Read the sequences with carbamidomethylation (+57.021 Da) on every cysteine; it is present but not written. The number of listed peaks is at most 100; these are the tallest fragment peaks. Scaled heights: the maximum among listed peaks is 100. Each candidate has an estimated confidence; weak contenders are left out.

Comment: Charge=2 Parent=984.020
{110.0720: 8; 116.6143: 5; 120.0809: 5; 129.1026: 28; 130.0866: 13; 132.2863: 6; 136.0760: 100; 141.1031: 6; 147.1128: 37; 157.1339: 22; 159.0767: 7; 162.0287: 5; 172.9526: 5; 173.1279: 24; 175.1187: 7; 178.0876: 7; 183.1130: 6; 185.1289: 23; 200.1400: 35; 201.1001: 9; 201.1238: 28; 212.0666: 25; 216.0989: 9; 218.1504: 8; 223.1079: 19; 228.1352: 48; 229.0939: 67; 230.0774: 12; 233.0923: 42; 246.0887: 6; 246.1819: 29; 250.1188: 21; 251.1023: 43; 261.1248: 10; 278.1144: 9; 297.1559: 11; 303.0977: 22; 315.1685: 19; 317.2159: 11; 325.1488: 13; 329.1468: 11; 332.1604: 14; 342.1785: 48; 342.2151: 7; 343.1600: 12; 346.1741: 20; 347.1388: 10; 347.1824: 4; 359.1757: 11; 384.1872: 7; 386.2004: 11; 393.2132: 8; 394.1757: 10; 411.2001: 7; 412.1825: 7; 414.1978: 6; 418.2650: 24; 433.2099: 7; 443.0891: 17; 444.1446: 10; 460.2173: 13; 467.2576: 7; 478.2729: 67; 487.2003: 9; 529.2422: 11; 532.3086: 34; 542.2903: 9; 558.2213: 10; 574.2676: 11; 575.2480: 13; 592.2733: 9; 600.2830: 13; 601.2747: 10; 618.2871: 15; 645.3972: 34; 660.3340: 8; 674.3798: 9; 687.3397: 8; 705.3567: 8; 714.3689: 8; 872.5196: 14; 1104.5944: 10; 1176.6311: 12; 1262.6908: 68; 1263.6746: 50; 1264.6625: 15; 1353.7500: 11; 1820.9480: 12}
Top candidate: YSINNISATMNILNTAVK (99%)
Modified residues: none
Molecular formula: C85H143N23O28S
Monoisotopic mass: 1966.0194 Da
Source protein: UDP-glucose 4-epimerase (galE, A0AAE6IVK3)
Position in protein: 88-105
Order not shown by the fragments: Y1-S2, I3-N5, S7-A8, T9-M10, N11-I12
Matched peaks: Imm-Y 136.0760, y12 1262.6908, internal INN 342.1785, b2 251.1023, b2-H2O 233.0923, y1 147.1128, y6 645.3972, y5 532.3086, y2 246.1819, y1-H2O 129.1026, y4 418.2650, b3-H2O 346.1741, internal SIN 315.1685, a2 223.1079, y8 872.5196, b5-NH3 575.2480, b4-H2O 460.2173, y1-NH3 130.0866, b5-H2O 574.2676, internal MNI 359.1757, internal NISA 386.2004, y3 317.2159, internal SIN-H2O 297.1559, y10 1104.5944, internal TMN 347.1388, b5 592.2733, b6 705.3567, b6-H2O 687.3397

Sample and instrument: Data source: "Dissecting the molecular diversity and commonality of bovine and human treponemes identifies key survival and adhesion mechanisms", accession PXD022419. Sample details: material: cell pellet. Protease for the digest: trypsin. Recorded on Q Exactive.